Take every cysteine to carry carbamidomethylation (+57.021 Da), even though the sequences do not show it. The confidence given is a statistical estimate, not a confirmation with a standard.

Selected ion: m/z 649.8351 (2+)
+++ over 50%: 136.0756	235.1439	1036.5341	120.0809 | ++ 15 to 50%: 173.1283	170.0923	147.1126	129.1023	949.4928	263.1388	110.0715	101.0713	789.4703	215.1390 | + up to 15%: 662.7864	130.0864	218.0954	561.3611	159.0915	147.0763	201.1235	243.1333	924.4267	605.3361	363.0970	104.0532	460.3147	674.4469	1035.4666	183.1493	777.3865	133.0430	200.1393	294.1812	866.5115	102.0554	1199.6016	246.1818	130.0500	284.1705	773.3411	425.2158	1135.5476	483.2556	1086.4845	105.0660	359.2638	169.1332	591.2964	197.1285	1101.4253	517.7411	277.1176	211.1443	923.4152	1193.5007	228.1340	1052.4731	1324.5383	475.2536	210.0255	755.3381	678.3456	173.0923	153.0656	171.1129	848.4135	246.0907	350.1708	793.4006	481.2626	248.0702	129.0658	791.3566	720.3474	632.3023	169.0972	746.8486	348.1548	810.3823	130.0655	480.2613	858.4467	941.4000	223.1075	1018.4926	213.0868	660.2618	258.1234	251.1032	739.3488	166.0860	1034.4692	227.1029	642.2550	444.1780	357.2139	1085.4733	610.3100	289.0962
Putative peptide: VYSCDLTTLVK (confidence 0.99)
Modified residues: only the fixed ones | Elemental formula: C57H95N13O19S | Matched intensity: 43% | Cleavages seen: 10 of 10 | Taxon: Homo sapiens | Observed mass: 1297.656 Da | Order taken from the database: none
Peak assignments:
- 136.0756: imm Y
- 235.1439: a2
- 1036.5341: y9
- 147.1126: y1
- 129.1023: y1-H2O
- 949.4928: y8
- 263.1388: b2
- 789.4703: y7
- 130.0864: y1-NH3
- 561.3611: y5
- 363.0970: internal SCD
- 460.3147: y4
- 674.4469: y6
- 133.0430: imm C(cam)
- 1199.6016: y10
- 246.1818: y2
- 359.2638: y3
- 591.2964: y10-H2O^2
- 475.2536: y8^2
- 350.1708: b3

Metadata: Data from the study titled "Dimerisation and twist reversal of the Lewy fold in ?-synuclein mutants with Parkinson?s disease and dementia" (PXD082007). Biological source: Homo sapiens. Digested with trypsin. Dissociation method: HCD.